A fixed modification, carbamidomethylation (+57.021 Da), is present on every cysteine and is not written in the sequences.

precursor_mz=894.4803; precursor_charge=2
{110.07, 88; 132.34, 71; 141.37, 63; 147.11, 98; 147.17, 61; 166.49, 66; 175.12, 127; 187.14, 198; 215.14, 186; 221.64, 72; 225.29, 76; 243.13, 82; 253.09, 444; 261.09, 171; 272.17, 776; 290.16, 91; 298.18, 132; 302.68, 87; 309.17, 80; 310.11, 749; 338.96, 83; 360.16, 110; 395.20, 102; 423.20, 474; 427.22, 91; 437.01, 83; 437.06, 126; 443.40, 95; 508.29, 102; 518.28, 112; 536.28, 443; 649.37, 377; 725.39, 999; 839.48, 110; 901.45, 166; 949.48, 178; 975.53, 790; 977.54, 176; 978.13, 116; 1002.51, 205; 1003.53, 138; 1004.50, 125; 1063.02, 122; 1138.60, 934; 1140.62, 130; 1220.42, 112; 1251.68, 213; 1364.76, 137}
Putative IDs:
  DHGLLIYHIPQVEPR at M+1: 90%
PTMs: none | Calculated mass: 1785.9526 Da | Taxon: Homo sapiens | Neutral mass: 1786.946 Da (M+1 peak)
Fragment annotation:
{110.07, 88 imm(H); 132.34, 71 unassigned; 141.37, 63 unassigned; 147.11, 98 unassigned; 147.17, 61 unassigned; 166.49, 66 unassigned; 175.12, 127 y1; 187.14, 198 unassigned; 215.14, 186 unassigned; 221.64, 72 unassigned; 225.29, 76 unassigned; 243.13, 82 unassigned; 253.09, 444 b2; 261.09, 171 unassigned; 272.17, 776 y2; 290.16, 91 unassigned; 298.18, 132 unassigned; 302.68, 87 unassigned; 309.17, 80 unassigned; 310.11, 749 b3; 338.96, 83 unassigned; 360.16, 110 unassigned; 395.20, 102 a4; 423.20, 474 b4; 427.22, 91 unassigned; 437.01, 83 unassigned; 437.06, 126 unassigned; 443.40, 95 unassigned; 508.29, 102 a5; 518.28, 112 b5-H2O; 536.28, 443 b5; 649.37, 377 b6; 725.39, 999 y6; 839.48, 110 unassigned; 901.45, 166 unassigned; 949.48, 178 b8; 975.53, 790 y8; 977.54, 176 unassigned; 978.13, 116 unassigned; 1002.51, 205 unassigned; 1003.53, 138 unassigned; 1004.50, 125 unassigned; 1063.02, 122 unassigned; 1138.60, 934 y9; 1140.62, 130 unassigned; 1220.42, 112 unassigned; 1251.68, 213 y10; 1364.76, 137 y11}

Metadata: The material is from Homo sapiens. enzyme=trypsin. Fragmented using HCD.